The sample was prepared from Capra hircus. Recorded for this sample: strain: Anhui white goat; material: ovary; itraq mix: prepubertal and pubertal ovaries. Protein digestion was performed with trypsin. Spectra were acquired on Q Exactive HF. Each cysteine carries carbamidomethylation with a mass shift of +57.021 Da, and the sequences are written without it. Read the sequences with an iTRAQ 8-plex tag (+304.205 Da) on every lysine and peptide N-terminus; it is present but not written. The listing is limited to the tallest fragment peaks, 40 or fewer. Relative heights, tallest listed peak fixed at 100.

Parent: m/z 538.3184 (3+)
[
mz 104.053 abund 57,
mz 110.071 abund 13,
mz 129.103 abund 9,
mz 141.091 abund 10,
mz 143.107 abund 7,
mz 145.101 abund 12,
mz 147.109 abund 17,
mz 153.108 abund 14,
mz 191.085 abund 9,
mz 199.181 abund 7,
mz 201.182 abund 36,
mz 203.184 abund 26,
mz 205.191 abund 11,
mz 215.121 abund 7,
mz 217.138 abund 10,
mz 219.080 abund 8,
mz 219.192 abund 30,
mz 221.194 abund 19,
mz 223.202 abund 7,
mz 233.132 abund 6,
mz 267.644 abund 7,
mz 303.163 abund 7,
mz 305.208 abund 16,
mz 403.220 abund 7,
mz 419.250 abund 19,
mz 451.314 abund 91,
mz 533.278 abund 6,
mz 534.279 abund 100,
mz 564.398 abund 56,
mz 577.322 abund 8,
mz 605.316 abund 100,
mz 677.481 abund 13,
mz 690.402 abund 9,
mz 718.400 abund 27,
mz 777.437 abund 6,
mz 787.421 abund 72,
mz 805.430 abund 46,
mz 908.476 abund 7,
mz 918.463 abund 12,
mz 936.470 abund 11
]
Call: NDALSMIIK
Estimated probability: 0.99
PTMs: only the fixed ones; Calculated mass: 1611.9479 Da; Precursor error: -9.0 ppm; Matched intensity: 71%; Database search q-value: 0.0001; Order not shown by the fragments: none
Fragment assignments:
m/z 104.053: immonium M
m/z 191.085: int(SM-CO)
m/z 219.080: int(SM)
m/z 305.208: cleaved tag
m/z 419.250: b1
m/z 451.314: y1
m/z 534.279: b2
m/z 564.398: y2
m/z 577.322: a3
m/z 605.316: b3
m/z 677.481: y3
m/z 690.402: a4
m/z 718.400: b4
m/z 777.437: a5
m/z 787.421: b5-H2O
m/z 805.430: b5
m/z 908.476: a6
m/z 918.463: b6-H2O
m/z 936.470: b6